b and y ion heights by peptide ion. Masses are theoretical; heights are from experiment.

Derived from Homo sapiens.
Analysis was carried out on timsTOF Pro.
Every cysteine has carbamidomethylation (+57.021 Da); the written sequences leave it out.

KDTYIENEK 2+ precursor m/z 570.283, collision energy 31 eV
[
> 508.240[100] b4
> 621.324[36] b5
> 632.325[26] y5
> 750.367[26] b6
> 795.388[57] y6
> 864.410[30] b7
> 896.436[39] y7
> 1011.463[62] y8
]

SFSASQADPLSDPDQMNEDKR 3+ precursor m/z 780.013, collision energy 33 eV
[
> 235.108[68] b2
> 303.214[55] y2
> 393.177[50] b4
> 480.209[52] b5
> 547.283[51] y4
> 566.756[60] y9++
> 608.267[66] b6
> 624.270[76] y10++
> 661.326[36] y5
> 679.305[48] b7
> 772.854[76] y13++
> 792.367[26] y6
> 794.332[35] b8
> 830.368[100] y14++
> 865.886[83] y15++
> 920.425[54] y7
> 929.915[84] y16++
> 973.431[74] y17++
> 1008.950[61] y18++
> 1035.452[7] y8
> 1052.466[56] y19++
> 1132.505[57] y9
> 1247.532[80] y10
> 1334.564[29] y11
]

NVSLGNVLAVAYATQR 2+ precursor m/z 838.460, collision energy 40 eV
[
> 214.119[15] b2
> 301.151[15] b3
> 404.225[25] y3
> 414.235[12] b4
> 471.256[14] b5
> 475.262[51] y4
> 585.299[50] b6
> 638.326[53] y5
> 684.367[49] b7
> 709.363[98] y6
> 797.452[18] b8
> 808.431[79] y7
> 868.489[17] b9
> 879.468[85] y8
> 967.557[17] b10
> 992.552[100] y9
> 1038.594[26] b11
> 1091.621[32] y10
> 1201.658[19] b12
> 1205.664[10] y11
> 1262.685[34] y12
> 1375.769[13] y13
> 1462.801[15] y14
]

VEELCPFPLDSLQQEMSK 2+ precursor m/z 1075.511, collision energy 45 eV
[
> 358.161[100] b3
> 471.245[80] b4
> 494.228[64] y4
> 622.286[16] y5
> 631.276[51] b5
> 750.345[82] y6
> 875.397[71] b7
> 950.461[51] y8
> 972.450[34] b8
> 1065.488[41] y9
> 1275.625[60] y11
> 1519.746[60] y13
> 1528.735[41] b13
]

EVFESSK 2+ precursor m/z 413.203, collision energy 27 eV
[
> 234.145[96] y2
> 321.177[100] y3
> 450.219[45] y4
> 597.288[84] y5
> 696.356[55] y6
]

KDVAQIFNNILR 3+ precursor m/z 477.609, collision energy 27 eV
[
> 244.129[24] b2
> 288.203[27] y2
> 343.198[20] b3
> 401.287[37] y3
> 414.235[29] b4
> 515.330[20] y4
> 542.293[33] b5
> 629.373[100] y5
> 655.377[28] b6
> 776.441[71] y6
> 802.446[22] b7
> 1030.532[25] b9
> 1088.621[15] y9
]

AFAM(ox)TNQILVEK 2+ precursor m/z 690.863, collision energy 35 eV
[
> 219.113[90] b2
> 375.224[60] y3
> 437.185[55] b4
> 488.308[60] y4
> 729.451[100] y6
> 843.493[52] y7
> 893.419[89] b8
> 944.541[35] y8
> 1006.503[45] b9
> 1091.577[76] y9
> 1162.614[34] y10
]